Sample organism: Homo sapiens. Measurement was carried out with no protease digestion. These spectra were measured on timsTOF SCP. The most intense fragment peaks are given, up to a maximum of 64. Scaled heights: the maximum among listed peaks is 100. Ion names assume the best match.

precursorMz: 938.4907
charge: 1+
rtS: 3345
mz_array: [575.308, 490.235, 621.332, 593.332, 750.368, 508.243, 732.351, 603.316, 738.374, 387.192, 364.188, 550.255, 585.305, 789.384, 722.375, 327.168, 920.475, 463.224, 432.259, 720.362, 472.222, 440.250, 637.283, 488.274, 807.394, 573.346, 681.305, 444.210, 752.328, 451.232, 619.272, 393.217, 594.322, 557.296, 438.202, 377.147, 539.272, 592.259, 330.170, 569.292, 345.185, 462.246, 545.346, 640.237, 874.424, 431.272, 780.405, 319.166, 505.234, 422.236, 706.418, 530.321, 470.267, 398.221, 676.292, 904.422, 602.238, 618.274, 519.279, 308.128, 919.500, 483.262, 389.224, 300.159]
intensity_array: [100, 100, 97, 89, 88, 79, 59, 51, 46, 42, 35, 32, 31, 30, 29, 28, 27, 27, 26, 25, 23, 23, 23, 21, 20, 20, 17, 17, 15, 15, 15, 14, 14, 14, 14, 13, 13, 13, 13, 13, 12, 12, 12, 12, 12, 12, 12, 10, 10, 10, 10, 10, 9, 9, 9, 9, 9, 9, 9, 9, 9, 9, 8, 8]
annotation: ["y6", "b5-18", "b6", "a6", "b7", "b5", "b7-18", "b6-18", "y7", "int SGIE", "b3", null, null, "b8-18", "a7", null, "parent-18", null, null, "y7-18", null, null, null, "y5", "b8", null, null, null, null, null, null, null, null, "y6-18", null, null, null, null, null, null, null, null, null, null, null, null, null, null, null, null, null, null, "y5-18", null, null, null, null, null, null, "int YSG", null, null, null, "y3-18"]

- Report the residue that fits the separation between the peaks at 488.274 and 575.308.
  The distance between the peaks is 87.034, which fits the residue mass of serine (S), 87.032.

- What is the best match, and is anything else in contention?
  SLYSGIEGL
ID confidence: 0.99